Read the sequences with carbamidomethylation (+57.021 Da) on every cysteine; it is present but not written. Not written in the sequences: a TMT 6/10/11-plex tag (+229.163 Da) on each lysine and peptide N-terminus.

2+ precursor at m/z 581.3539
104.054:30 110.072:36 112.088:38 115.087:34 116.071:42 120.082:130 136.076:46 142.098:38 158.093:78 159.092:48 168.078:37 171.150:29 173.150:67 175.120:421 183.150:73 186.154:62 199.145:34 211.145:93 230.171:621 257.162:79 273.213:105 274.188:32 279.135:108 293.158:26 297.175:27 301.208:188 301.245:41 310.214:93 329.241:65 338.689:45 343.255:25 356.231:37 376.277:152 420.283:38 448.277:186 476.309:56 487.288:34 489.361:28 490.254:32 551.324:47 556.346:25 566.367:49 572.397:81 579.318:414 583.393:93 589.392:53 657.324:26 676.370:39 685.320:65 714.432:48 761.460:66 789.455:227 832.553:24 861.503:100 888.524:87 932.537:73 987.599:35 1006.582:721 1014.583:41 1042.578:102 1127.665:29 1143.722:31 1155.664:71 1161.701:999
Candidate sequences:
1. AFMPIVVR [almost certain, 99%]
Mods: only the fixed ones
Elemental formula: C52[13C]4H93N12[15N]O11S
Share of listed intensity explained: 62%
Bond coverage: 7 of 7
Source protein: Cytochrome c oxidase subunit 2 (ctaC, Q0KES8)
Position in protein: 248-255
Observed mass: 1160.693 Da
Cleavage: one end was not made by the enzyme
Order taken from the database: none
Peak annotations: {"p+": 1161.70, "tag ion": 230.17, "y1+": 175.12, "b3+": 579.32, "b5+": 789.46, "b1+": 301.21, "b2+": 448.28, "Imm-F": 120.08, "a1+": 273.21, "y7+": 861.50, "int(PIV)": 310.21, "y5+": 583.39, "b6+": 888.52, "y2-NH3+": 257.16, "y1-NH3+": 158.09, "a5+": 761.46, "y5-NH3+": 566.37, "y6+": 714.43, "a3+": 551.32, "b4+": 676.37, "a2+": 420.28, "Imm-R-NH3": 112.09, "y3-NH3+": 356.23, "b7+": 987.60, "y2+": 274.19, "Imm-M": 104.05}

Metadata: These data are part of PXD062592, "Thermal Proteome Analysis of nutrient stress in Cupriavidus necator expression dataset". Taxonomy: Cupriavidus necator H16. Conditions of this sample: strain: H16; material: cells. Digestion protease: trypsin. Spectra were acquired on Q Exactive. Note that fragments of known charge are reported as if singly charged.